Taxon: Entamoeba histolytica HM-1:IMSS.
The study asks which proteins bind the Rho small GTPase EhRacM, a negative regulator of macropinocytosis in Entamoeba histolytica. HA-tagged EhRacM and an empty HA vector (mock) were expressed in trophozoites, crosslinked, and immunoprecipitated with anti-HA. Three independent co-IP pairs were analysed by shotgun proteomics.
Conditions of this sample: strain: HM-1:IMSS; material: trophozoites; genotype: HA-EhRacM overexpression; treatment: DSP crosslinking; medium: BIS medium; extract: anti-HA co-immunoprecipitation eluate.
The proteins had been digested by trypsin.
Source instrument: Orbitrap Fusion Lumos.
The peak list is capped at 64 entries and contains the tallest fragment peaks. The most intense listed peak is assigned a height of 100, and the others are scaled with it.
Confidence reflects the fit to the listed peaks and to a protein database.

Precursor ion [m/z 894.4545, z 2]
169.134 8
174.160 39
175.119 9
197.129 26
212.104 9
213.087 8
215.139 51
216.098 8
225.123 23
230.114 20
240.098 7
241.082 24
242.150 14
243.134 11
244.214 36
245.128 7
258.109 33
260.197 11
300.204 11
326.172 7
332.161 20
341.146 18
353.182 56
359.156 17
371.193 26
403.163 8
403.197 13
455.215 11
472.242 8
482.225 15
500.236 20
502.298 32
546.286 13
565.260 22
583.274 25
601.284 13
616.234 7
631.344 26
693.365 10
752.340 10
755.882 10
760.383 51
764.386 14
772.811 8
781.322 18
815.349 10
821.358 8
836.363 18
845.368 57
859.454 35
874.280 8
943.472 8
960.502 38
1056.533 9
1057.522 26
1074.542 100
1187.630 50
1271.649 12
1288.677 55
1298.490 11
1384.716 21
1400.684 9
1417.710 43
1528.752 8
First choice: ELQETINTVEENQIK
Conf.: almost certain
Other possibilities: none found
PTMs: none
Elemental formula: C75H126N20O30
Error: -0.2 ppm
Intensity explained: 66%
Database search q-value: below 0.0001
Taxon: Entamoeba histolytica
Precursor neutral mass: 1786.894 Da
Matched peaks: 1074.542 y9, 353.182 b3-H2O, 1288.677 y11, 760.383 y6, 215.139 a2, 1187.630 y10, 1417.710 y12, 960.502 y8, 859.454 y7, 258.109 internal QE, 502.298 y4, 1057.522 y9-NH3, 631.344 y5, 371.193 b3, 583.274 b5-H2O, 225.123 b2-H2O, 230.114 internal QE-CO, 500.236 b4, 341.146 internal QET-H2O, 359.156 internal QET, 482.225 b4-H2O, 764.386 y13-H2O^2, 242.150 internal LQ, 601.284 b5, 1271.649 y11-NH3, 243.134 b2, 260.197 y2, 1056.533 y9-H2O, 1400.684 y12-NH3, 1528.752 y13-NH3, 943.472 y8-NH3, 216.098 internal NT, 472.242 y8-NH3^2, 240.098 internal QE-H2O